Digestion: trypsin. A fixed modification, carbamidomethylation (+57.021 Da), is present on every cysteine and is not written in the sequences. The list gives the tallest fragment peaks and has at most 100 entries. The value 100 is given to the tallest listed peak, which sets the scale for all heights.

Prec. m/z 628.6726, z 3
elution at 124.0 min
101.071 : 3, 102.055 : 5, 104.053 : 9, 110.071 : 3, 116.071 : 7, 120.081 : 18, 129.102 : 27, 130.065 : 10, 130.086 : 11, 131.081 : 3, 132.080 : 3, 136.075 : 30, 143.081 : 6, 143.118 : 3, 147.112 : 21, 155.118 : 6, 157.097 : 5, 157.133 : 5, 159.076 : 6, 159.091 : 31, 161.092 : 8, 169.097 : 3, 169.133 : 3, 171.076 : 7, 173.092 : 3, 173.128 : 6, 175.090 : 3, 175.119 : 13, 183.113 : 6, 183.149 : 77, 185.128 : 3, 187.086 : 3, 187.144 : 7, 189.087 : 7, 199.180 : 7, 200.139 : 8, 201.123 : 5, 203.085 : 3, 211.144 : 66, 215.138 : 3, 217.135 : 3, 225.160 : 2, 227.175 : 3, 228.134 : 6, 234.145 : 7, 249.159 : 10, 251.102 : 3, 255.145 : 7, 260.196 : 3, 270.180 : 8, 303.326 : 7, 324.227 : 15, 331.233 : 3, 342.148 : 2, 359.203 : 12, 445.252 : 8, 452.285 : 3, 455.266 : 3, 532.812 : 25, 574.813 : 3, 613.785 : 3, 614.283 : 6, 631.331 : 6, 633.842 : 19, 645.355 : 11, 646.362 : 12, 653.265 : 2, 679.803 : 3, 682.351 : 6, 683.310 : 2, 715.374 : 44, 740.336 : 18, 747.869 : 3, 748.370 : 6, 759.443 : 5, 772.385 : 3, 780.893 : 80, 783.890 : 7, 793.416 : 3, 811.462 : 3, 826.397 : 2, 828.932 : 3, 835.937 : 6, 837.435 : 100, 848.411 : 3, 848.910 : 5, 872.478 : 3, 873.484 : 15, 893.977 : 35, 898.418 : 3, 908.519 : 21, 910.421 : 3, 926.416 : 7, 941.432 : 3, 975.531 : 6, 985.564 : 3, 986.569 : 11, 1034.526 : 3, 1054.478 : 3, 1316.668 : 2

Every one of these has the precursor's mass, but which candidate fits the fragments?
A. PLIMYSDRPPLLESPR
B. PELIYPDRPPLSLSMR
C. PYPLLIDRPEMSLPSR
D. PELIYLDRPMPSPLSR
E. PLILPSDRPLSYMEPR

It's A: PLIMYSDRPPLLESPR.

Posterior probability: 0.99
Ion assignments: 837.435 y14^2; 780.893 y13^2; 183.149 a2; 211.144 b2; 715.374 y12^2; 893.977 y15^2; 136.075 imm. Y; 532.812 y9^2; 908.519 y8; 633.842 y11^2; 324.227 b3; 175.119 y1; 359.203 y3; 104.053 imm. M; 199.180 internal LI-CO; 255.145 y2-NH3; 102.055 imm. E; 811.462 y7; 772.385 y13-NH3^2; 455.266 b4; 251.102 internal YS; 227.175 internal LI